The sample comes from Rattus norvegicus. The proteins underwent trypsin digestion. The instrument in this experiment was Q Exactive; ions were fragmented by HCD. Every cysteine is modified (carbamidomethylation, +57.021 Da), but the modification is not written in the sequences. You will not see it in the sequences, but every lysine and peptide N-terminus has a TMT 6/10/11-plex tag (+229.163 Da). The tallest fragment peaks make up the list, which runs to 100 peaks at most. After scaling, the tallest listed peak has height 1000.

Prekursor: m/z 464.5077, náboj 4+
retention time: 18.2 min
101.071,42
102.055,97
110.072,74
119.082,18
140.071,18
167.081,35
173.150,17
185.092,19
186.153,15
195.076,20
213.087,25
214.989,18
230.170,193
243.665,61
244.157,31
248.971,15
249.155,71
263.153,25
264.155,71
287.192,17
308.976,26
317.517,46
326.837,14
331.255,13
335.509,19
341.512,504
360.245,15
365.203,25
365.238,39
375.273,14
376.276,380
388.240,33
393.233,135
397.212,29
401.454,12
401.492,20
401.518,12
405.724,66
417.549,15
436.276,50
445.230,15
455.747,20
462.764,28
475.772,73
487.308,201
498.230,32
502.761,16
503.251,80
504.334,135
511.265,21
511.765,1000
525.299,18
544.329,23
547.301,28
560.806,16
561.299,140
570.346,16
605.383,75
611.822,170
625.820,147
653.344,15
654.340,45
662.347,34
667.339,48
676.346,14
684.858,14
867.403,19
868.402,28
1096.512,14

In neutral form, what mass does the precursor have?
Applying (m/z − 1.00728) × 4 yields 1854.002 Da.

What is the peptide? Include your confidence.
GTHERPDVETQK
Conf.: almost certain, 99%

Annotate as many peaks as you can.
imm(Q)	101.07
imm(E)	102.06
imm(H)	110.07
int(PD-CO)	185.09
int(PD)	213.09
tag ion	230.17
y2-NH3^2	244.16
b3^2	263.15
b1	287.19
b7^3	341.51
a2	360.25
y1	376.28
b2	388.24
b5-NH3^2	397.21
b5^2	405.72
b9^3	417.55
y2-NH3	487.31
int(ERPD)	498.23
b7-H2O^2	502.76
b7-NH3^2	503.25
y2	504.33
b7^2	511.77
b3	525.30
b8^2	561.30
y3	605.38
b9^2	625.82
b4	654.34
b10-H2O^2	667.34
b10^2	676.35

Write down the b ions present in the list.
b1, b2, b3, b4, b5, b7, b8, b9 and b10.